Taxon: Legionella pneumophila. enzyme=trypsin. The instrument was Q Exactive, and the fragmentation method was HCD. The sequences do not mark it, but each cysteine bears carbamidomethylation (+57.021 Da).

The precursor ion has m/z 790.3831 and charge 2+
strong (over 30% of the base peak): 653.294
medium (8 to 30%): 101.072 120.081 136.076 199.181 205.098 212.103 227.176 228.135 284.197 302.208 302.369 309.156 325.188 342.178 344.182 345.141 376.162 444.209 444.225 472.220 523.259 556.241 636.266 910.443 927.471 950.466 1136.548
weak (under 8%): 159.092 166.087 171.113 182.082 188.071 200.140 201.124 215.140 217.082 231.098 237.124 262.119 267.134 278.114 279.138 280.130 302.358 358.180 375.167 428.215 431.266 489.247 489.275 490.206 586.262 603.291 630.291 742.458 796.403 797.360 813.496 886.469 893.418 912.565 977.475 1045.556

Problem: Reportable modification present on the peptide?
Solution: Yes - oxidation on M11.

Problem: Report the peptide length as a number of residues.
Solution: Residues: 13.

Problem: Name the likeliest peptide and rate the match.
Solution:
* SEQVWPSDKPM(ox)IF (90%)

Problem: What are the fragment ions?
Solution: imm(Q) at 101.072, imm(F) at 120.081, imm(W) at 159.092, y(1) at 166.087, b(2) at 217.082, b(3) at 345.141, b(4) at 444.209, y(4) at 523.259, b(5) at 630.291, y(8)-CH4SO at 886.469, y(8) at 950.466, y(9) at 1136.548